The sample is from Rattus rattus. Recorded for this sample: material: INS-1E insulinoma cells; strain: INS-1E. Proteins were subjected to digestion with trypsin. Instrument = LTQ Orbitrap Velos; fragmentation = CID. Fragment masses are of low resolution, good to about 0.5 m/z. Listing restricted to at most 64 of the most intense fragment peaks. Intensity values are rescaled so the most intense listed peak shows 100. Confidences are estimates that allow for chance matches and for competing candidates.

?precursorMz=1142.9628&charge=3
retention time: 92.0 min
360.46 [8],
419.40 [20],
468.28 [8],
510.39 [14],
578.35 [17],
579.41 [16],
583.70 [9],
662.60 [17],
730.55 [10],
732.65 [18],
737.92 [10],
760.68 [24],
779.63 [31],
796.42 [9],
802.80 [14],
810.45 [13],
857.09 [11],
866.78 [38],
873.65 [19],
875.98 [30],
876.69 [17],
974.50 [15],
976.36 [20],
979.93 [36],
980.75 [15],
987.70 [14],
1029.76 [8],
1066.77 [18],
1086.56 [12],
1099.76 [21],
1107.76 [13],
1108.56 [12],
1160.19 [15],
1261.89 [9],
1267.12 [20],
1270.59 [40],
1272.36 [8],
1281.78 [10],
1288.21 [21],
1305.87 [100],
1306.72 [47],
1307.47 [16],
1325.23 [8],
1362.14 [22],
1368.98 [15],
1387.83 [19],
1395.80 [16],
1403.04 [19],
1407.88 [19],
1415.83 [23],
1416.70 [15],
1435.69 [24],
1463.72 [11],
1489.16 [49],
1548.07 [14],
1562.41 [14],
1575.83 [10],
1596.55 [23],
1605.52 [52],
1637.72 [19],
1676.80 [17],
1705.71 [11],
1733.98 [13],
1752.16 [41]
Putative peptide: (+304.21)-NLEVLNFFNNQIEELPTQISSLQK(+304.21) (99%)
PTMs: an iTRAQ 8-plex tag on the N-terminus and an iTRAQ 8-plex tag on K24
Formula: C140[13C]14H248N38[15N]2O47
Error: +0.3 ppm
Bond coverage: 14 of 23
Neutral mass: 3425.867 Da
Residues whose order the peaks leave open: L2-V4, N10-I12, E14-L15, P16-T17, S21-Q23
Peaks accounted for: 419.40 (b1), 732.65 (a4), 760.68 (b4), 779.63 (y4), 866.78 (y5), 873.65 (b5), 875.98 (b12++), 979.93 (y6), 980.75 (y6 iso1), 987.70 (b6), 1107.76 (y7), 1272.36 (b19-H2O++), 1281.78 (b8), 1305.87 (y9), 1306.72 (y9 iso1), 1395.80 (b9), 1489.16 (b23++), 1548.07 (y11)